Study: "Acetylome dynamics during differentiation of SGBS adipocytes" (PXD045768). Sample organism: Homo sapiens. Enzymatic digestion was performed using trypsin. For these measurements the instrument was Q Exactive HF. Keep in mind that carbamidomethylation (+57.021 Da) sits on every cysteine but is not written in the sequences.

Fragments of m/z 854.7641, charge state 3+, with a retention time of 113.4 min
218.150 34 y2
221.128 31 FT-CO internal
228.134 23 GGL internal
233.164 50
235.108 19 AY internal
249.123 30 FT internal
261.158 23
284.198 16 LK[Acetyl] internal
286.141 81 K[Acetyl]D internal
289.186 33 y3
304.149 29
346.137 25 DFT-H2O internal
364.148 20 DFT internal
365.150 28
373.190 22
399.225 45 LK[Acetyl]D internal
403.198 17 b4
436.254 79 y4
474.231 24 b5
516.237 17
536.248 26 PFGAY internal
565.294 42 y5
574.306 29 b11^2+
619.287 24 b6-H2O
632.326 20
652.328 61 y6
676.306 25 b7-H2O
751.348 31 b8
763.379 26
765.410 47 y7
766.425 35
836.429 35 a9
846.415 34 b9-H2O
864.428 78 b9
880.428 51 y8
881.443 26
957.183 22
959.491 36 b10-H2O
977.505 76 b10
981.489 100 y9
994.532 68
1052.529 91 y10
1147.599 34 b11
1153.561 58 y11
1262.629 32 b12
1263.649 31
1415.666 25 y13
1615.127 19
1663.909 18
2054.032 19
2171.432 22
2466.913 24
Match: TPFGAYGGLLK[Acetyl]DFTATDLSEFAAK
ID confidence: 0.99
Calculated monoisotopic mass: 2561.2690 Da | Precursor mass error: +0.6 ppm | Bonds covered: 17 of 23 | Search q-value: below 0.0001 | Protein's organism: Homo sapiens | Observed mass: 2561.270 Da | Order not shown by the fragments: T1-G4, Y6-G8, A23-K24